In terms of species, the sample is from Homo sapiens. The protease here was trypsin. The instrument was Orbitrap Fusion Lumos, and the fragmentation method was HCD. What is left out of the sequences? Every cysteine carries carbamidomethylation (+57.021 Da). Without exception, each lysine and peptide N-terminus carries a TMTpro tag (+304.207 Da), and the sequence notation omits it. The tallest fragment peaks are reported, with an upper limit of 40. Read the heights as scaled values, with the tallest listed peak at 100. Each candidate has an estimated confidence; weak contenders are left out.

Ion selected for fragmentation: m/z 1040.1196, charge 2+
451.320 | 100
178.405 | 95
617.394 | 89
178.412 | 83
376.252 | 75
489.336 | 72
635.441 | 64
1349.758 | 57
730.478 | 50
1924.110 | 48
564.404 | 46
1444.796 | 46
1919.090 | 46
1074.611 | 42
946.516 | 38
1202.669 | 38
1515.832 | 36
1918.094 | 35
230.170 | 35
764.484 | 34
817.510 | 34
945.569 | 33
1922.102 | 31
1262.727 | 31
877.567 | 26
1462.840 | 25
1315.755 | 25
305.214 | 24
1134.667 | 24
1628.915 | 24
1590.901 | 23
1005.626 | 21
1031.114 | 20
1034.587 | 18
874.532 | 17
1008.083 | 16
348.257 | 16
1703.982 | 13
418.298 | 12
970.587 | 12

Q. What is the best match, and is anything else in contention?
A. AIQLSGAEQLEALK [high, 99%]

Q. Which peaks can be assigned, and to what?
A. 451.320: y1, 564.404: y2, 635.441: y3, 764.484: y4, 877.567: y5, 1005.626: y6, 1134.667: y7, 1262.727: y9, 1349.758: y10, 1462.840: y11, 1590.901: y12, 1703.982: y13, 376.252: b1, 489.336: b2, 617.394: b3, 730.478: b4, 817.510: b5, 874.532: b6, 945.569: b7, 1074.611: b8, 1202.669: b9, 1315.755: b10, 1444.796: b11, 1515.832: b12, 1628.915: b13, 348.257: a1, 1031.114: prec-H2O++, 305.214: intact tag

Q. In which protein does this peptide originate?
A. COP9 signalosome complex subunit 4 (COPS4, Q9BT78), residues 33 to 46.